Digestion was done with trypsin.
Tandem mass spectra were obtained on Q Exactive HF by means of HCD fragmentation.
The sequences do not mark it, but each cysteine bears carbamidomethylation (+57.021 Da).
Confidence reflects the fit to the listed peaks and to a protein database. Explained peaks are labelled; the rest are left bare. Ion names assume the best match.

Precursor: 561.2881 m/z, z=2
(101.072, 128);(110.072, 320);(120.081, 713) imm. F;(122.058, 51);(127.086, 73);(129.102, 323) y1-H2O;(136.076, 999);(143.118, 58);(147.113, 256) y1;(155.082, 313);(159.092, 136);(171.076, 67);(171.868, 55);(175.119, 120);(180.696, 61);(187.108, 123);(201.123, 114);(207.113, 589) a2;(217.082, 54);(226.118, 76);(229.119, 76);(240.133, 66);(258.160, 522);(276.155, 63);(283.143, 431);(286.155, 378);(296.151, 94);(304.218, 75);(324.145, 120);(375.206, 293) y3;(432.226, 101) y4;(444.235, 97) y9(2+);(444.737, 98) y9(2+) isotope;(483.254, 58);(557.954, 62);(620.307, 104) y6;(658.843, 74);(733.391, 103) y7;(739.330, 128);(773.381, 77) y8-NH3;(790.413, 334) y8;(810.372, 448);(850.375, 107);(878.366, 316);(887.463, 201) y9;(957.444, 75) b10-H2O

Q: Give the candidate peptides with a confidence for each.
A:
1. SFPGISTGPMK - near certain, 99%

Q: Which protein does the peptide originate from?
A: Laminin subunit beta-1 (LAMB1, P07942), residues 173 to 183.

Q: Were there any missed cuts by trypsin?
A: No missed cleavages.

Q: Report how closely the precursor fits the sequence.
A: theoretical_mz=561.2866; error=+2.6 ppm.

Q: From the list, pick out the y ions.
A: y1, y3, y4, y6, y7, y8 and y9.